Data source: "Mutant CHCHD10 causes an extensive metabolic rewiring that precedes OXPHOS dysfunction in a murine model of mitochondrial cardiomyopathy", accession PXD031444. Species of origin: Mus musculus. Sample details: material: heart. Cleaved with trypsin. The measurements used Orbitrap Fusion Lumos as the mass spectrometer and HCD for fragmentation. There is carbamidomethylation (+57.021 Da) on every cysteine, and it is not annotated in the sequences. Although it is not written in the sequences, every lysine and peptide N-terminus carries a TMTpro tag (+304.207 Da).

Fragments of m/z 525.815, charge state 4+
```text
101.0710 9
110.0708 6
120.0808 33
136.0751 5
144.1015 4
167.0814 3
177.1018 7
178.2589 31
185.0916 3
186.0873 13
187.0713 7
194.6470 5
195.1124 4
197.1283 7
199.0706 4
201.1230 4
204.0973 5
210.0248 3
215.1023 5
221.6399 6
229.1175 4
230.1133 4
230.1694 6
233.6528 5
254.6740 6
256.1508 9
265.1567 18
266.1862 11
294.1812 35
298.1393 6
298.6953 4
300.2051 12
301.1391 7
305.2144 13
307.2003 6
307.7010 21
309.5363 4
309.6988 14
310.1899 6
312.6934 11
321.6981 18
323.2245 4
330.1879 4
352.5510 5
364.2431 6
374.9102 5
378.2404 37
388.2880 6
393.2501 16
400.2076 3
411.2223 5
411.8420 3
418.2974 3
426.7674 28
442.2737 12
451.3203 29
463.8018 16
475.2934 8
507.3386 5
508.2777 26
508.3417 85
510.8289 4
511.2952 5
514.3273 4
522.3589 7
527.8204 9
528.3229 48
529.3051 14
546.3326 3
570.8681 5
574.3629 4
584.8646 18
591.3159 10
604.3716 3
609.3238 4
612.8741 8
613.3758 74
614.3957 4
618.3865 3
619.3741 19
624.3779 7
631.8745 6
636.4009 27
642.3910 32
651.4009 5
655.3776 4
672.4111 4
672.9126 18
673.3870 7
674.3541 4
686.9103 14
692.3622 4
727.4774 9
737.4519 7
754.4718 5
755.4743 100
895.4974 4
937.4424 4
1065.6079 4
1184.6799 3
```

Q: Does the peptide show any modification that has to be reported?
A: No modification to report.

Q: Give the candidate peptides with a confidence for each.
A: HSLLPPVVDTTQGK [99%]

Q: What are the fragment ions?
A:
| m/z | ion |
|---|---|
| 755.4743 | b(4) |
| 508.3417 | y(2) |
| 378.2404 | b(4)²⁺ |
| 294.1812 | internal-PPV |
| 642.3910 | b(3) |
| 451.3203 | y(1) |
| 426.7674 | b(5)²⁺ |
| 636.4009 | y(3) |
| 508.2777 | internal-PPVVD |
| 619.3741 | y(3)-NH3 |
| 321.6981 | b(3)²⁺ |
| 265.1567 | b(2)²⁺ |
| 393.2501 | internal-PPVV |
| 529.3051 | b(2) |
| 305.2144 | cleaved tag |
| 186.0873 | internal-QG |
| 442.2737 | b(1) |
| 312.6934 | b(3)-H2O²⁺ |
| 101.0710 | immonium Q |
| 256.1508 | b(2)-H2O²⁺ |
| 727.4774 | a(4) |
| 475.2934 | b(6)²⁺ |
| 197.1283 | internal-PV |
| 737.4519 | y(4) |
| 624.3779 | b(3)-H2O |
| 673.3870 | y(10)²⁺ |
| 221.6399 | b(1)²⁺ |
| 310.1899 | y(3)-NH3²⁺ |
| 631.8745 | b(9)²⁺ |
| 110.0708 | immonium H |
| 254.6740 | y(2)²⁺ |
| 411.2223 | internal-PVVD |
| 511.2952 | b(2)-H2O |
| 215.1023 | internal-VD |
| 609.3238 | internal-PPVVDT |
| 614.3957 | a(3) |
| 195.1124 | internal-PP |
| 574.3629 | b(8)²⁺ |
| 201.1230 | internal-SL |
| 230.1133 | internal-TQ |
| 618.3865 | y(3)-H2O |

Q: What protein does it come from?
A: Carboxylesterase 1C (Ces1c, P23953), residues 19 to 32.

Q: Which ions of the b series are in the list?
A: b1, b2, b3, b4, b5, b6, b8 and b9.

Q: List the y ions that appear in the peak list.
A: y1, y2, y3, y4 and y10.